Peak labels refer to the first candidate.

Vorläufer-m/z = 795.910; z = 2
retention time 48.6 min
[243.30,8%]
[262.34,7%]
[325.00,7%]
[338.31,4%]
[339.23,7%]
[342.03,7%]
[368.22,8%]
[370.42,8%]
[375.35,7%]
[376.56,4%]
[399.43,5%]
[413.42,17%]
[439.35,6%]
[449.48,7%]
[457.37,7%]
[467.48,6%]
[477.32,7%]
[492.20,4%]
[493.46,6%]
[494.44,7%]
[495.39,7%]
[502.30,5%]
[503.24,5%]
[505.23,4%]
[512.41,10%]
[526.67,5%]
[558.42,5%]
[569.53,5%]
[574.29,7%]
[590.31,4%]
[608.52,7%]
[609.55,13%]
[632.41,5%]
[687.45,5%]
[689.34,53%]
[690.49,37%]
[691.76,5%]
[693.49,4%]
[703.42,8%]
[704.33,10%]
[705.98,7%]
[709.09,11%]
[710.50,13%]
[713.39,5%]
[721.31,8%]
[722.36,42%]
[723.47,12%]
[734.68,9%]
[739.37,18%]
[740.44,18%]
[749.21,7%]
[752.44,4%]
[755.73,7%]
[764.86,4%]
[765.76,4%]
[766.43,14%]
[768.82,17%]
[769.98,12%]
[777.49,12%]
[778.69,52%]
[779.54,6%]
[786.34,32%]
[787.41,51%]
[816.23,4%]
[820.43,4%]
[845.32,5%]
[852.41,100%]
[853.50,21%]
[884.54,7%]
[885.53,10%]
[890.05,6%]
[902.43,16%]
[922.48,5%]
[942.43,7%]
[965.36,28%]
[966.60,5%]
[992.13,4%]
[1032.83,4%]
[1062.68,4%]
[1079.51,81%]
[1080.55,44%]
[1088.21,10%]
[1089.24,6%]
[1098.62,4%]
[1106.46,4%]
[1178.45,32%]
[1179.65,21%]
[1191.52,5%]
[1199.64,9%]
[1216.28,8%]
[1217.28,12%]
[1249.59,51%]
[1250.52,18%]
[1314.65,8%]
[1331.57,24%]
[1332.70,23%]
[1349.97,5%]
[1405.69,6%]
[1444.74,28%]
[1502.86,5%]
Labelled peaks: 503.24 [y4], 632.41 [y5], 689.34 [y6], 852.41 [y7], 965.36 [y8], 1079.51 [y9], 1178.45 [y10], 1249.59 [y11], 1405.69 [y13], 703.42 [y13^2], 342.03 [b4], 512.41 [b6], 739.37 [b8], 902.43 [b9], 1331.57 [b13], 1444.74 [b14], 721.31 [b8-H2O], 722.36 [b8-NH3], 942.43 [b10-NH3], 1314.65 [b13-NH3], 723.47 [b8-NH3 13C], 853.50 [y7 13C], 1080.55 [y9 13C], 1179.65 [y10 13C], 1250.52 [y11 13C], 1332.70 [b13 13C]
Candidate: GQGVAVNIYGEQDLK [99%]
Bonds covered: 11 of 14; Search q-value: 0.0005; Taxon: Butyrivibrio fibrisolvens; Observed mass: 1589.805 Da

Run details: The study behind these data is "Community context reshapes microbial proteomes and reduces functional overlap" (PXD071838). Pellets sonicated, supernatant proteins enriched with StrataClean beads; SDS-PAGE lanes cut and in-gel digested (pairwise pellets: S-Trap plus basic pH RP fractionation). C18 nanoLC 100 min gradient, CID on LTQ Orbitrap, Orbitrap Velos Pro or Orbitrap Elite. Proteins were proteolysed with trypsin. Frag. method: CID. Expect fragment mass errors of up to 0.5 m/z.